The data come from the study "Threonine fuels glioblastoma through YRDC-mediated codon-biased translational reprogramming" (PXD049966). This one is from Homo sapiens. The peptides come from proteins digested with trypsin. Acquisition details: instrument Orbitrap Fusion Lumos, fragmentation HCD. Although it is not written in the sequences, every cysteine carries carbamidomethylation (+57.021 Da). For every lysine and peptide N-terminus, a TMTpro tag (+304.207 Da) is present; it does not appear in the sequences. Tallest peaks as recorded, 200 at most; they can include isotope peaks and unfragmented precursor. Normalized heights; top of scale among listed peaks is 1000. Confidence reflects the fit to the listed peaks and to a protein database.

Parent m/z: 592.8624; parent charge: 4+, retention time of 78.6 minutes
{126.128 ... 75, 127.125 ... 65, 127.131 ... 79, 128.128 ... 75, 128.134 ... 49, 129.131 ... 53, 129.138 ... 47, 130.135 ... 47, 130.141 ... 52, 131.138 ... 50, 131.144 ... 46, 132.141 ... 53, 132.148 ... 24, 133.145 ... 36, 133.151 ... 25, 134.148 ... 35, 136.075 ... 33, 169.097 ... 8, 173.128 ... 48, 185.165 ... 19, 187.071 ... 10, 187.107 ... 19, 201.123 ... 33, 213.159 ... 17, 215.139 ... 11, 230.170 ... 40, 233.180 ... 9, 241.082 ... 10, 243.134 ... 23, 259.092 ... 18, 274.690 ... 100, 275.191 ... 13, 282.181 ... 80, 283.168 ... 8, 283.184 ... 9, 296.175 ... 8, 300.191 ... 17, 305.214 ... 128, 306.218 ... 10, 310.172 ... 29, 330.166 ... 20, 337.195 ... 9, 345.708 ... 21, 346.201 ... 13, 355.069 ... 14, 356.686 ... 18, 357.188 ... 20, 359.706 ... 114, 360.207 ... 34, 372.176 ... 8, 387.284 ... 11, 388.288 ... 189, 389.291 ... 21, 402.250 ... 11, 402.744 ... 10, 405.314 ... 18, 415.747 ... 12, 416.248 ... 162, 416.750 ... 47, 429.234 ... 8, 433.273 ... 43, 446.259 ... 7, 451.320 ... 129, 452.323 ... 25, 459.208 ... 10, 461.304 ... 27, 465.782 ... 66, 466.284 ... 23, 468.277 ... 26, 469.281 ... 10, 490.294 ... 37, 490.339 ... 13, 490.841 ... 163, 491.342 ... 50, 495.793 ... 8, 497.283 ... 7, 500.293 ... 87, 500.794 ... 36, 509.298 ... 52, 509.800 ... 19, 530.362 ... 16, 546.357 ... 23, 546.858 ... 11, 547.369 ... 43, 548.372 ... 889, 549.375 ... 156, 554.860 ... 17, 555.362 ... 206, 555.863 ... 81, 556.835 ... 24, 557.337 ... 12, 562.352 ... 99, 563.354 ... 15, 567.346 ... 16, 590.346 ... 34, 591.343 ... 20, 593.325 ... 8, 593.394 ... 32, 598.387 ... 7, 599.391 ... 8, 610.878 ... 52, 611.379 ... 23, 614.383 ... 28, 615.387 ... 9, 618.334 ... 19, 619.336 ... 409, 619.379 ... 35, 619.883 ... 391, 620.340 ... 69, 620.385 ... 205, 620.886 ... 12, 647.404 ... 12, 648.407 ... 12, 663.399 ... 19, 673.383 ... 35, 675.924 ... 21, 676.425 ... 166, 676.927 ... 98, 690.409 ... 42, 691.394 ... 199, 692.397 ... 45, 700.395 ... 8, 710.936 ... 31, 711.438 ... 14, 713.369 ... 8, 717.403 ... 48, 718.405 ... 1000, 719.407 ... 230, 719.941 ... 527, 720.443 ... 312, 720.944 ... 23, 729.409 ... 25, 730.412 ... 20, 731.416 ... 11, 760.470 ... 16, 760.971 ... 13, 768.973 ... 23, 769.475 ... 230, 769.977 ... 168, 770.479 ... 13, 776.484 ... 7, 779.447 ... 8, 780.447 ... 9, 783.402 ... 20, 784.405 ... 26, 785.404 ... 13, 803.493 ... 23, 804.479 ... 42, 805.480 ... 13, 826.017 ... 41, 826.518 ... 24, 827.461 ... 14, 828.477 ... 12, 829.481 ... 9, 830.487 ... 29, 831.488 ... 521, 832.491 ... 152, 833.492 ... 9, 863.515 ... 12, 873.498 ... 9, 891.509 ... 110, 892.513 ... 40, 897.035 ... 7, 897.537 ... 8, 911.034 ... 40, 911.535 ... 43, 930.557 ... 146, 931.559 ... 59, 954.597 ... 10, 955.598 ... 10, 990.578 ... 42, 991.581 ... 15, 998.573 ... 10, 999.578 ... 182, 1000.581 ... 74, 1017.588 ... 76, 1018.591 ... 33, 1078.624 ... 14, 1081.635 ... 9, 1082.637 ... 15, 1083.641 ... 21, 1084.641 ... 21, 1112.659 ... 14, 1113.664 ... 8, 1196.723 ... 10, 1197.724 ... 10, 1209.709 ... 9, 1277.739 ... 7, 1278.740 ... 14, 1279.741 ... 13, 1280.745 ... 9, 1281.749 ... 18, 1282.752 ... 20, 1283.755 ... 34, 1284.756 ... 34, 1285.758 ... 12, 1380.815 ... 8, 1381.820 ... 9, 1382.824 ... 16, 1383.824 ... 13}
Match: QGEVIVSIEEKPK
Confidence in the match: very high
Chemical formula: C88[13C]21H185N19[15N]6O31
Monoisotopic mass: 2367.4195 Da
Matched intensity: 79%
Source protein: Nuclear autoantigenic sperm protein (NASP, P49321)
Location: 263-275
Species: Homo sapiens
Neutral mass: 2367.420 Da
Peak annotations: 451.320 y1; 548.372 y2; 274.690 y2 2+; 490.841 y3 2+; 555.362 y4 2+; 619.883 y5 2+; 676.425 y6 2+; 719.941 y7 2+; 769.475 y8 2+; 826.017 y9 2+; 433.273 b1; 490.294 b2; 619.336 b3; 718.405 b4; 831.488 b5; 930.557 b6; 1017.588 b7; 911.034 b11 2+; 530.362 y2-H2O; 546.357 y4-H2O 2+; 610.878 y5-H2O 2+; 710.936 y7-H2O 2+; 760.470 y8-H2O 2+; 700.395 b4-H2O; 999.578 b7-H2O; 1112.659 b8-H2O; 690.409 a4; 803.493 a5; 169.097 int(VS-H2O); 173.128 int(SI-CO); 185.165 int(VI-CO); 187.071 int(GE); 187.107 int(VS); 201.123 int(SI); 213.159 int(VI); 215.139 int(IE-CO); 241.082 int(EE-H2O); 243.134 int(IE); 259.092 int(EE); 282.181 int(IVS-H2O); 300.191 int(IVS); 330.166 int(SIE); 372.176 int(IEE); 429.234 int(VSIE); 459.208 int(SIEE); 562.352 int(EK); 673.383 int(EEK-H2O); 691.394 int(EEK); 804.479 int(IEEK); 305.214 intact tag; 126.128 reporter ion; 127.125 reporter ion; 127.131 reporter ion; 128.128 reporter ion; 128.134 reporter ion; 129.131 reporter ion; 129.138 reporter ion; 130.135 reporter ion; 130.141 reporter ion; 131.138 reporter ion; 131.144 reporter ion; 132.141 reporter ion; 132.148 reporter ion; 133.145 reporter ion; 133.151 reporter ion; 134.148 reporter ion; 275.191 y2 2+ isotope; 283.184 int(IVS-H2O) isotope; 306.218 intact tag isotope; 452.323 y1 isotope; 491.342 y3 2+ isotope; 546.858 y4-H2O 2+ isotope; 549.375 y2 isotope; 555.863 y4 2+ isotope; 563.354 int(EK) isotope; 611.379 y5-H2O 2+ isotope; 620.340 b3 isotope; 620.385 y5 2+ isotope; 620.886 y5 2+ 2nd isotope; 676.927 y6 2+ isotope; 692.397 int(EEK) isotope; 711.438 y7-H2O 2+ isotope; 719.407 b4 isotope; 720.443 y7 2+ isotope; 720.944 y7 2+ 2nd isotope; 760.971 y8-H2O 2+ isotope; 769.977 y8 2+ isotope; 770.479 y8 2+ 2nd isotope; 805.480 int(IEEK) isotope; 826.518 y9 2+ isotope; 832.491 b5 isotope; 833.492 b5 2nd isotope; 911.535 b11 2+ isotope; 931.559 b6 isotope; 1000.581 b7-H2O isotope; 1018.591 b7 isotope; 1113.664 b8-H2O isotope